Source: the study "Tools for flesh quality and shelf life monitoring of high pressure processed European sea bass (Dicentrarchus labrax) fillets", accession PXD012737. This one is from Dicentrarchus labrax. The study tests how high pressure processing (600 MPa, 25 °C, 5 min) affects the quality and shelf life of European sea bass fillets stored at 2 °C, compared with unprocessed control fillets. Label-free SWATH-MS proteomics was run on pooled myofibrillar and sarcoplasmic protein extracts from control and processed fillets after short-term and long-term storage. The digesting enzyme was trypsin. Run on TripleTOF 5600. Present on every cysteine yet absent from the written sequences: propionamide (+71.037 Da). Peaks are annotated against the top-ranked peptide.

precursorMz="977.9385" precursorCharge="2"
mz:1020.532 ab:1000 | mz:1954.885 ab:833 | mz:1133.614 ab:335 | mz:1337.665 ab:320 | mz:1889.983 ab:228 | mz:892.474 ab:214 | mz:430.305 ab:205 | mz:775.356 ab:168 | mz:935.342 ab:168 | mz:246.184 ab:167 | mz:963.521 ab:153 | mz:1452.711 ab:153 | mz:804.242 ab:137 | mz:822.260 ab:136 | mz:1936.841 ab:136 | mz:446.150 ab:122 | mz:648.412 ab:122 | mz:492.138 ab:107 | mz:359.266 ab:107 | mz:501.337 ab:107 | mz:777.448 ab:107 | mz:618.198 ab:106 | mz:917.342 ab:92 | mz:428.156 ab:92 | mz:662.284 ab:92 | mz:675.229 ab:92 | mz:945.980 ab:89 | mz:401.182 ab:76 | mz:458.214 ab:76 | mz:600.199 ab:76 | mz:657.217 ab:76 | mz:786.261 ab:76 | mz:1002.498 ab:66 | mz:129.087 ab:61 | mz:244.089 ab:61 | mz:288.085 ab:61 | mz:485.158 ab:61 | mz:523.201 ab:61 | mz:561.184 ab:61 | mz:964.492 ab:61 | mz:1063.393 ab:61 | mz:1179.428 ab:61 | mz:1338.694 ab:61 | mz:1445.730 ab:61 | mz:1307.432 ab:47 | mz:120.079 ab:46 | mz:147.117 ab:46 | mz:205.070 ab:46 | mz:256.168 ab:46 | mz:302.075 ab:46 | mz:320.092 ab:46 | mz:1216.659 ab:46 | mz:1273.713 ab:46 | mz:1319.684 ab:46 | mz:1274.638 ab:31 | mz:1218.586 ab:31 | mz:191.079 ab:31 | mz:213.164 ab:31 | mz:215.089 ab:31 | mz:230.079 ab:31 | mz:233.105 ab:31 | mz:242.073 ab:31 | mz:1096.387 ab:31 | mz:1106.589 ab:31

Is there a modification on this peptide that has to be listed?
Yes, it bears oxidation on M9.

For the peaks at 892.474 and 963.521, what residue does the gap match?
The residue matching the gap of 71.047 is alanine (A), residue mass 71.037.

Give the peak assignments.
246.184 is y2 +VK, 359.266 is y3 +L, 430.305 is y4 +A, 501.337 is y5 +A, 648.412 is y6 +F, 777.448 is y7 +E, 892.474 is y8 +D, 963.521 is y9 +A, 1020.532 is y10 +G, 1133.614 is y11 +I, 1337.665 is y13 +GM[Oxidation], 1452.711 is y14 +D, 244.089 is b3 +AGD, 446.150 is b5 +SD, 618.198 is b7 +GD, 675.229 is b8 +G, 822.260 is b9 +M[Oxidation], 935.342 is b10 +I, 1063.393 is b12 +GA, 1216.659 is y12-CH4SO, 1319.684 is y13-H2O, 1445.730 is y15-CH4SO, 485.158 is b6-H2O, 600.199 is b7-H2O, 657.217 is b8-H2O, 804.242 is b9-H2O, 917.342 is b10-H2O, 320.092 is int(DGM[Oxidation]), 120.079 is F immonium

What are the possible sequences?
1. AGDSDGDGM[Oxidation]IGADEFAALVK (0.99)

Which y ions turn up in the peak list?
y2, y3, y4, y5, y6, y7, y8, y9, y10, y11, y13 and y14.

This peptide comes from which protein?
Parvalbumin (LOC127373137, A0A8P4KNJ2), residues 100 to 119.